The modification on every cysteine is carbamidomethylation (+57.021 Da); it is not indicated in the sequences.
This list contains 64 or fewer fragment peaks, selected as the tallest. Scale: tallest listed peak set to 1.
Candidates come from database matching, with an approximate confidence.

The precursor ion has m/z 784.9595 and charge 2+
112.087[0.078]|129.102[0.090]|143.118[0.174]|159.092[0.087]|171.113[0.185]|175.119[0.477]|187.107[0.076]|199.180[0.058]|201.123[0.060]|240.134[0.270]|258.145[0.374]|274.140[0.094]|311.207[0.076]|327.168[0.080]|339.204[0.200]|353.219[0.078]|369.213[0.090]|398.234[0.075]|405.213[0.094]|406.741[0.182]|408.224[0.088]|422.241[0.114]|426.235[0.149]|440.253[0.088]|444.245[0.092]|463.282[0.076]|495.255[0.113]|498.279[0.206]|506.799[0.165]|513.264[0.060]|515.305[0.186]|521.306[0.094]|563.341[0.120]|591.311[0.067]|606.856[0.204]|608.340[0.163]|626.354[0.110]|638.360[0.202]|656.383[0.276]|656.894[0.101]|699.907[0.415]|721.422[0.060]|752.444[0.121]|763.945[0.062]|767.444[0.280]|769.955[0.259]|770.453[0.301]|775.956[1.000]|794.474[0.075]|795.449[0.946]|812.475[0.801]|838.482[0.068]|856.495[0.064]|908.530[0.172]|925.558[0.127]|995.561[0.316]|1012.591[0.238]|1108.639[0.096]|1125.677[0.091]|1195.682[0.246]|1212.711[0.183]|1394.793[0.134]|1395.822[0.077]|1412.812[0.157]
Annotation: {"y1 +R": 175.119, "y4 +PSR": 515.305, "y7 +PSL": 812.475, "y7++": 406.741, "y8 +L": 925.558, "y8++": 463.282, "y9 +S": 1012.591, "y9++": 506.799, "y10 +L": 1125.677, "y10++": 563.341, "y11 +S": 1212.711, "y11++": 606.856, "y13++ +SV": 699.907, "b2 +GI": 171.113, "b3 +S": 258.145, "b5 +VS": 444.245, "b14": 1394.793, "y4-NH3": 498.279, "y7-NH3": 795.449, "y8-NH3": 908.530, "y9-NH3": 995.561, "y10-NH3": 1108.639, "y11-NH3": 1195.682, "b3-H2O": 240.134, "b4-H2O": 339.204, "b5-H2O": 426.235, "b7-H2O": 626.354, "a2": 143.118, "prec-H2O++": 775.956, "int. SV": 187.107, "int. IS": 201.123, "int. SVS": 274.140, "int. PSLPSR": 638.360, "imm. R-NH3": 112.087}
Candidate peptides:
1. GISVSLSLPSLPSRR 0.99
Monoisotopic mass: 1567.9046 Da; Error: -0.1 ppm; Share of listed intensity explained: 71%

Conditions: The sample: run type: standard. The experiment used HCD for fragmentation. No biological sample was used; the peptides were synthesised.